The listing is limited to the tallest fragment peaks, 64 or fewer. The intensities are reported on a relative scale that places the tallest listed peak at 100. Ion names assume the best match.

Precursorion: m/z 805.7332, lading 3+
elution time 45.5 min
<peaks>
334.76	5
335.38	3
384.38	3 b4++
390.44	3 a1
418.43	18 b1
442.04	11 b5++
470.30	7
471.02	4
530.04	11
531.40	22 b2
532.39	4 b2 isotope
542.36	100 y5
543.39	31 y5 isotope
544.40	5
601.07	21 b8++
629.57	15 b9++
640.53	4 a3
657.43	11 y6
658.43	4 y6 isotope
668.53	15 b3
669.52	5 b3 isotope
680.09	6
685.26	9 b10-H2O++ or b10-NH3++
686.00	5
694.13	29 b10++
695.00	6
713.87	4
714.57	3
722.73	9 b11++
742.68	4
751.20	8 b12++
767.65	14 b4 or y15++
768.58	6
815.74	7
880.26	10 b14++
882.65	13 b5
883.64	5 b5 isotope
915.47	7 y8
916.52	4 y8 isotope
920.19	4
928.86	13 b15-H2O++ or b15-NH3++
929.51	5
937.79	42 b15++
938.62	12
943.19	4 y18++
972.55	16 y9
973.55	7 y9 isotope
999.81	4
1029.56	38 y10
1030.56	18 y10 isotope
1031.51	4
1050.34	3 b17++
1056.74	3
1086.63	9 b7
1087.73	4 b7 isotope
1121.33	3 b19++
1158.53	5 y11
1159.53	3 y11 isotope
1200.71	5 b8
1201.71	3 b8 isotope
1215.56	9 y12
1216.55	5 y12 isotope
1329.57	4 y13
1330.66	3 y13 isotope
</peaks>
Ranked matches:
  [iTRAQ8plex]-ILHVN[Deamidated]GFNGEGGEEDPQAAR (very likely)
PTMs: an iTRAQ 8-plex tag on the N-terminus and deamidation on N5 | Formula: C96[13C]7H159N30[15N]O36 | Intensity explained: 84% | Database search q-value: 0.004 | Neutral mass: 2414.178 Da

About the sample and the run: Sample species: Rattus rattus. Sample details: material: INS-1E insulinoma cells; strain: INS-1E. Digestion protease: trypsin. Fragment spectra were generated by CID and measured on LTQ Orbitrap Velos. MS2 resolution: low (0.5 m/z tolerance).